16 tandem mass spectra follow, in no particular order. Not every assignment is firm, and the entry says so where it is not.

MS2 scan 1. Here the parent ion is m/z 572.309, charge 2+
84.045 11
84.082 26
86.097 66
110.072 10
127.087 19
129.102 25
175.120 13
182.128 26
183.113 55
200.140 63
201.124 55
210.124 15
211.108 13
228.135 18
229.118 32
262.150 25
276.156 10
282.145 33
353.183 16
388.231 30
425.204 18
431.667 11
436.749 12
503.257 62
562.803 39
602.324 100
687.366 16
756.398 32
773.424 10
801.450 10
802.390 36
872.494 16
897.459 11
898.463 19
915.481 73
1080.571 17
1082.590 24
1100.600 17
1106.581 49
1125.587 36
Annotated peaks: 602.324 [y6] | 503.257 [y5] | 201.124 [a2] | 282.145 [b3-H2O] | 756.398 [b7] | 229.118 [b2] | 388.231 [y4] | 898.463 [b9] | 353.183 [b4-H2O] | 175.120 [y1] | 211.108 [b2-H2O] | 84.045 [imm(E-H2O)] | 773.424 [y7]
Ranking:
#1 EVAAK[+43.0058]VDAAAR, probability 0.90
Calculated monoisotopic mass: 1142.6044 Da
Order not shown by the fragments: E1-V2

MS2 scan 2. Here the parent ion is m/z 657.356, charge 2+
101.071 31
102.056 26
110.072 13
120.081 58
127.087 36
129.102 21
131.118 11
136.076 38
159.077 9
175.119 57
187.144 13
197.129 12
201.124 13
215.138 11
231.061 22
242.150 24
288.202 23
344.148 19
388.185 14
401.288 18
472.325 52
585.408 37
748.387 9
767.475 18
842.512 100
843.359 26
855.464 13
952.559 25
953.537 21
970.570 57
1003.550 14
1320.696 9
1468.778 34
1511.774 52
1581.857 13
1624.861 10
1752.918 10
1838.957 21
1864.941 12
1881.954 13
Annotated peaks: 842.512 [y7] | 970.570 [y8] | 175.119 [y1] | 472.325 [y4] | 585.408 [y5] | 101.071 [imm(Q)] | 952.559 [y8-H2O] | 242.150 [int(LQ)] | 288.202 [y2] | 231.061 [b2] | 953.537 [y8-NH3] | 344.148 [b3] | 401.288 [y3]
Ranking:
#1 DDLQE[+57.0215]AIALLR, probability 0.75

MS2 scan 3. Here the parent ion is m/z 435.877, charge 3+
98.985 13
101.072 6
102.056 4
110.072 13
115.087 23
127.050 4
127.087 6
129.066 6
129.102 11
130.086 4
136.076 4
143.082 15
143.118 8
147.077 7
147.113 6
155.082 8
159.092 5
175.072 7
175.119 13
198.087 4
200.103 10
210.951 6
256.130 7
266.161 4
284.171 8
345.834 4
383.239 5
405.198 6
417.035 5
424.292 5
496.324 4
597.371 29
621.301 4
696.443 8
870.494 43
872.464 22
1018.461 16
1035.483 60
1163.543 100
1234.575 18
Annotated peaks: 1163.543 [y9] | 1035.483 [y7] | 115.087 [a2] | 1234.575 [y10] | 1018.461 [y7-NH3] | 143.082 [b2] | 175.119 [y1] | 200.103 [b3] | 129.066 [int(AG)] | 405.198 [y5^2+] | 101.072 [int(AG-CO)] | 102.056 [imm(E)] | 136.076 [imm(Y)]
Ranking:
#1 AAGAPEEE[+57.0215]YRR, probability 0.35
#2 AAGAPEE[+57.0215]EYRR, probability 0.35
Localization is not certain.

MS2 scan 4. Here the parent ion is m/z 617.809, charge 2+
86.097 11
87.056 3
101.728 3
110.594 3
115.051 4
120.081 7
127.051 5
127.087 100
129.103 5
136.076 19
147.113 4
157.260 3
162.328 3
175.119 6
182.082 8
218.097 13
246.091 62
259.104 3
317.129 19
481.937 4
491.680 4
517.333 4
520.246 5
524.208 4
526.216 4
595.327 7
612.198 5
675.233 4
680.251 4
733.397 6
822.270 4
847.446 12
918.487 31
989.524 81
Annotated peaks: 989.524 [y10] | 246.091 [b2] | 918.487 [y9] | 317.129 [b3] | 218.097 [a2] | 847.446 [y8] | 86.097 [imm(L/I)] | 733.397 [y7] | 129.103 [y1-H2O] | 115.051 [b1] | 517.333 [y5] | 147.113 [y1] | 87.056 [a1]
Ranking:
#1 [+43.0058]-AMAANDTTGLVK, probability 0.75

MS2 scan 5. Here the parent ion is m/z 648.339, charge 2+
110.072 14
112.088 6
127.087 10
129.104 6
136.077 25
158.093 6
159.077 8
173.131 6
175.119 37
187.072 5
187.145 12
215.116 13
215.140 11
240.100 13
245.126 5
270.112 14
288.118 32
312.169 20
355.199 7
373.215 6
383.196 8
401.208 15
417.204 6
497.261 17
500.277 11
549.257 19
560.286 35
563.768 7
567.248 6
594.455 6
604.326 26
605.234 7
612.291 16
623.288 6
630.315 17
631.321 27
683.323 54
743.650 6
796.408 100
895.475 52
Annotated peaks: 796.408 [y6] | 683.323 [y5] | 895.475 [y7] | 175.119 [y1] | 288.118 [b3] | 497.261 [y3] | 612.291 [y4] | 401.208 [b4] | 270.112 [b3-H2O] | 110.072 [imm(H)] | 187.145 [int(TL-CO)] | 215.140 [int(TL)] | 500.277 [b5] | 383.196 [b4-H2O] | 159.077 [a2] | 158.093 [y1-NH3] | 112.088 [imm(R-NH3)] | 187.072 [b2]
Ranking:
#1 ADTLVIADH[+57.0215]QR, probability 0.70

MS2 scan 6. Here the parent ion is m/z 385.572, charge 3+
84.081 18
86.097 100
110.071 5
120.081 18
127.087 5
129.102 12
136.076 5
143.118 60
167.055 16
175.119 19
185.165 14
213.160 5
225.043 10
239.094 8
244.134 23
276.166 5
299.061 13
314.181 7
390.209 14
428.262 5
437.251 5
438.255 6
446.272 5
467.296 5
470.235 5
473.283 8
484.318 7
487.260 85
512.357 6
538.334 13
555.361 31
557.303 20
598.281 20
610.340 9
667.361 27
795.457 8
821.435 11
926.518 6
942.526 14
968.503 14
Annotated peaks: 86.097 [imm(L/I)] | 487.260 [y4] | 555.361 [b5] | 244.134 [y4^2+] | 175.119 [y1] | 84.081 [imm(K-NH3)] | 390.209 [y3] | 538.334 [b5-NH3] | 314.181 [int(K[+43.0058]AA)] | 484.318 [b4] | 470.235 [y4-NH3] | 276.166 [y2] | 467.296 [b4-NH3]
Ranking:
#1 KLK[+43.0058]AALPNTR, probability 0.80
#2 K[+43.0058]LKAALPNTR, probability 0.05
Localization is not certain.

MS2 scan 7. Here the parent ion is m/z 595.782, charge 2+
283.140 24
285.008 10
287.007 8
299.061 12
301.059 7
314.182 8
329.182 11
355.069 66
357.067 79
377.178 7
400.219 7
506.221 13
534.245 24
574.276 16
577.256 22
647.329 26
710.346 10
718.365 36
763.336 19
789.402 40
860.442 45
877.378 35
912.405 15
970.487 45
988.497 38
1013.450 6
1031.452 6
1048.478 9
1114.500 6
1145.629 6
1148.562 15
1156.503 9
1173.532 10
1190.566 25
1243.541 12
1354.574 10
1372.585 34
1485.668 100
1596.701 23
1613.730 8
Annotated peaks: 877.378 [y7] | 577.256 [y5] | 763.336 [y6] | 506.221 [y4] | 1048.478 [y8] | 314.182 [b3] | 377.178 [y3] | 1031.452 [y8-NH3]
Ranking:
#1 AAK[+43.0058]NWAESDR, probability 0.40

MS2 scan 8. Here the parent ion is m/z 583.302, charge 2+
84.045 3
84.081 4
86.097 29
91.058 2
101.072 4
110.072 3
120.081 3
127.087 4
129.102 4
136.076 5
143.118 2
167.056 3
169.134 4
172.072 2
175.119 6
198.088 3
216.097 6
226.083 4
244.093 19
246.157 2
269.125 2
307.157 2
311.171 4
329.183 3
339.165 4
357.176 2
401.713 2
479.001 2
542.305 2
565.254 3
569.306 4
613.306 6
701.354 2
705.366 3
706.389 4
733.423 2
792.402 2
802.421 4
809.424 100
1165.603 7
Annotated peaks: 809.424 [y7] | 86.097 [imm(L/I)] | 244.093 [b2] | 1165.603 [precursor] | 175.119 [y1] | 613.306 [y5] | 216.097 [a2] | 339.165 [b3-H2O] | 226.083 [b2-H2O] | 110.072 [imm(H)] | 84.045 [imm(E-H2O)] | 329.183 [a3] | 246.157 [y2] | 792.402 [y7-NH3] | 357.176 [b3] | 307.157 [y5^2+]
Ranking:
#1 [+27.9949]-NTIPVTHEAR, probability 0.65
#2 NT[+27.9949]IPVTHEAR, probability 0.20
Localization is not certain.

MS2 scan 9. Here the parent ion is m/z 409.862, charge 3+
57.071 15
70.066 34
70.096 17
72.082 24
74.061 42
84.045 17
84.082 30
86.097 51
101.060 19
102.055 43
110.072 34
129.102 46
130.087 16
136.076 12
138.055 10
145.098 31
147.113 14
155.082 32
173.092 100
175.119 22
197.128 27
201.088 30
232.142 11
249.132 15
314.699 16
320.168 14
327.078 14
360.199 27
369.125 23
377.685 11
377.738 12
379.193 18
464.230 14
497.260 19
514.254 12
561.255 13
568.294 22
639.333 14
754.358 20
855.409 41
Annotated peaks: 173.092 [a2] | 102.055 [imm(E)] | 74.061 [imm(T)] | 855.409 [y7] | 110.072 [imm(H)] | 201.088 [b2] | 568.294 [y4] | 175.119 [y1] | 754.358 [y6] | 497.260 [y3] | 84.045 [imm(E-H2O)] | 249.132 [y3^2+] | 639.333 [y5] | 320.168 [y5^2+] | 514.254 [y9^2+] | 377.685 [y6^2+]
Ranking:
#1 AETATDAAH[+57.0215]QR, probability 0.35

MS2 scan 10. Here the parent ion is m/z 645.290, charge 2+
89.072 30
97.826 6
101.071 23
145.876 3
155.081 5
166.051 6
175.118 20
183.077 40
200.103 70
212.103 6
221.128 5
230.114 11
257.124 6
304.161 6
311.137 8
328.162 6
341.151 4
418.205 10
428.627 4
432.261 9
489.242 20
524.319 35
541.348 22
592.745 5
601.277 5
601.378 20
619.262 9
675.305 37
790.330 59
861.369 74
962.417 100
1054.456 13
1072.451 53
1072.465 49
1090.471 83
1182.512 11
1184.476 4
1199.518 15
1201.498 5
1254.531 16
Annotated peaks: 962.417 [y8] | 1090.471 [y9] | 861.369 [y7] | 200.103 [b2] | 790.330 [y6] | 1072.465 [y9-H2O] | 183.077 [b2-NH3] | 675.305 [y5] | 101.071 [imm(Q)] | 175.118 [y1] | 489.242 [y4] | 230.114 [int(QT)] | 418.205 [y3] | 311.137 [b3-NH3] | 304.161 [y2] | 328.162 [b3] | 212.103 [int(QT-H2O)] | 257.124 [int(QQ)] | 1201.498 [y10-NH3]
Ranking:
#1 AQQTADE[+57.0215]ANER, probability 0.75

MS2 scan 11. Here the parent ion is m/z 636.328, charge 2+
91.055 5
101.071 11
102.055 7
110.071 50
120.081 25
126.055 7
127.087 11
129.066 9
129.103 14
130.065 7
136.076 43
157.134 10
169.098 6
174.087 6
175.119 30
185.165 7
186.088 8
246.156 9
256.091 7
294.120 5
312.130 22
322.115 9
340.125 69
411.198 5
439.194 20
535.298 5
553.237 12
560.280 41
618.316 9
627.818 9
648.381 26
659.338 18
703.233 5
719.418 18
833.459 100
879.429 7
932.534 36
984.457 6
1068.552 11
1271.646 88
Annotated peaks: 833.459 [y8] | 1271.646 [precursor] | 340.125 [b3] | 110.071 [imm(H)] | 932.534 [y9] | 175.119 [y1] | 648.381 [y6] | 120.081 [imm(F)] | 312.130 [a3] | 439.194 [b4] | 719.418 [y7] | 553.237 [b5] | 101.071 [int(AG-CO)] | 129.066 [int(AG)] | 627.818 [precursor-NH3^2+] | 322.115 [b3-H2O] | 186.088 [int(NA)] | 984.457 [b10] | 411.198 [a4] | 535.298 [y10^2+]
Ranking:
#1 SS[+27.9949]HVNAGGFVLR, probability 0.30
#2 S[+27.9949]SHVNAGGFVLR, probability 0.30
#3 [+27.9949]-SSHVNAGGFVLR, probability 0.25
Localization is not certain.

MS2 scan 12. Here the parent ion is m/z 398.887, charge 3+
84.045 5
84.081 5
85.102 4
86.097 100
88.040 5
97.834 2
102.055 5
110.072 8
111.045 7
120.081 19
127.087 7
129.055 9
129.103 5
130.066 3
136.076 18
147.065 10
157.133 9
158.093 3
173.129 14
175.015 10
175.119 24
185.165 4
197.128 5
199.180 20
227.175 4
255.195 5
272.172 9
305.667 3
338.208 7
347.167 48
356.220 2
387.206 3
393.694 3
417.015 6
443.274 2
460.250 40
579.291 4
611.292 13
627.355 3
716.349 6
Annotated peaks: 86.097 [imm(L/I)] | 175.119 [y1] | 199.180 [a2] | 272.172 [y2] | 338.208 [b3-H2O] | 102.055 [imm(E)] | 84.045 [imm(E-H2O)] | 88.040 [imm(D)] | 227.175 [b2] | 627.355 [y5] | 305.667 [y5-NH3^2+] | 158.093 [y1-NH3] | 356.220 [b3] | 443.274 [y3]
Ranking:
#1 LIEPDPSK[+43.0058]PR, probability 0.90
Calculated monoisotopic mass: 1193.6404 Da
Order not shown by the fragments: P4-D5, P6-S7

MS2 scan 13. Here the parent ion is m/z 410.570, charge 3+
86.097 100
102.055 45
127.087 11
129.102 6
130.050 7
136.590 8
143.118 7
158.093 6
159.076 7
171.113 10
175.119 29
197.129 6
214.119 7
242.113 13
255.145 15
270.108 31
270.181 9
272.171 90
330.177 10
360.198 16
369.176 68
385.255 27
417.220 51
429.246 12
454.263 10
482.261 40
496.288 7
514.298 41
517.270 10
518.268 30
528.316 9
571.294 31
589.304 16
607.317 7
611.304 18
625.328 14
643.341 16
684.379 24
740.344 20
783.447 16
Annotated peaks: 86.097 [imm(L/I)] | 417.220 [y5] | 571.294 [y7-H2O] | 518.268 [y6] | 175.119 [y1] | 684.379 [y8-H2O] | 360.198 [y4] | 589.304 [y7] | 783.447 [y9-H2O] | 242.113 [b2-NH3] | 429.246 [b4] | 171.113 [int(AV)] | 330.177 [b3] | 528.316 [b5] | 270.181 [int(AVV)] | 159.076 [int(TG)] | 143.118 [int(AV-CO)] | 158.093 [y1-NH3]
Ranking:
#1 SK[+43.0058]AVVLATGGAGR, probability 0.70
#2 [+43.0058]-SKAVVLATGGAGR, probability 0.20
Localization is not certain.

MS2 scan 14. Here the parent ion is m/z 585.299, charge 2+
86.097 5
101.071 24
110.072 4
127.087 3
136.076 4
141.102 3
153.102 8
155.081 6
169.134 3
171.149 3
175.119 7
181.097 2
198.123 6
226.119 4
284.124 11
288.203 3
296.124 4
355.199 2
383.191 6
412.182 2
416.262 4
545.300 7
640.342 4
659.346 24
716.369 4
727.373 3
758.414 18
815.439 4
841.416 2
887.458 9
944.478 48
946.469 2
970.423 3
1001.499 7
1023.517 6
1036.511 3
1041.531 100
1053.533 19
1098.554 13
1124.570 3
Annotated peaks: 1041.531 [y9] | 944.478 [y8] | 659.346 [y5] | 101.071 [a1] | 758.414 [y6] | 284.124 [int(PGE)] | 887.458 [y7] | 175.119 [y1] | 545.300 [y4] | 155.081 [int(PG)] | 1023.517 [y9-H2O] | 383.191 [int(PGEV)] | 198.123 [a2] | 86.097 [imm(L/I)] | 416.262 [y3] | 226.119 [b2] | 127.087 [int(PG-CO)] | 288.203 [y2] | 412.182 [b4]
Ranking:
#1 [+57.0215]-APGEVNEQLR, probability 0.70

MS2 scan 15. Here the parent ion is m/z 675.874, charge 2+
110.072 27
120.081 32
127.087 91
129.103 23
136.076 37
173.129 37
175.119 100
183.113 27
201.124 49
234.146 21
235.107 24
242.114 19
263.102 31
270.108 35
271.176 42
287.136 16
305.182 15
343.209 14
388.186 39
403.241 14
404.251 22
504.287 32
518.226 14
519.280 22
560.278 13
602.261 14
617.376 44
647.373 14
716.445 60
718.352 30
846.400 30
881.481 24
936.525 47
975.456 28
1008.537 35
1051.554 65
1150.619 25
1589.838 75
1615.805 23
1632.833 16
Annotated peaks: 175.119 [y1] | 1051.554 [y9] | 716.445 [y6] | 201.124 [b2] | 936.525 [y8] | 617.376 [y5] | 173.129 [a2] | 136.076 [imm(Y)] | 504.287 [y4] | 183.113 [b2-H2O] | 1150.619 [y10] | 403.241 [y3]
Ranking:
#1 VTVDGYVITGK[+43.0058]R, probability 0.90
Calculated monoisotopic mass: 1349.7303 Da
Order not shown by the fragments: V1-T2, G5-Y6, G10-K11

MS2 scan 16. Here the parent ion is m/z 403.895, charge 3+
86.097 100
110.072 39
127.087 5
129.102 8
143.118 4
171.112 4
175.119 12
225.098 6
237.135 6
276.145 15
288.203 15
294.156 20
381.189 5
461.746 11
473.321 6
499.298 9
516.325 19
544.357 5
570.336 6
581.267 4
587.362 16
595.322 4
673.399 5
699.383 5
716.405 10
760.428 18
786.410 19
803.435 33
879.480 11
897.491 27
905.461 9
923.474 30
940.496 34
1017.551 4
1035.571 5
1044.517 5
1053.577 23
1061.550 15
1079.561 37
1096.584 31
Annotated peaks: 86.097 [imm(L/I)] | 110.072 [imm(H)] | 1079.561 [y10-NH3] | 940.496 [y8] | 803.435 [y7] | 1096.584 [y10] | 923.474 [y8-NH3] | 294.156 [int(GVH)] | 516.325 [y4] | 786.410 [y7-NH3] | 587.362 [y5] | 288.203 [y2] | 175.119 [y1] | 716.405 [y6] | 499.298 [y4-NH3] | 237.135 [int(VH)] | 225.098 [int(HS)] | 570.336 [y5-NH3] | 381.189 [int(GVHS)] | 699.383 [y6-NH3] | 171.112 [b2] | 1017.551 [b10-H2O] | 143.118 [a2]
Ranking:
#1 LGVHSEAGK[+43.0058]LR, probability 0.90
Calculated monoisotopic mass: 1208.6626 Da
Order not shown by the fragments: G8-K9

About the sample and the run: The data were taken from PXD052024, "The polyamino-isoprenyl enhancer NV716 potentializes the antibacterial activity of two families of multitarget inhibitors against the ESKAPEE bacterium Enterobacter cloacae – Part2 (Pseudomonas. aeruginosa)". Organism: Pseudomonas aeruginosa BWHPSA046. The protease used was trypsin. Mass spectrometer used: Q Exactive Plus. Fragment peaks have been charge-reduced to 1+ wherever their charge could be determined.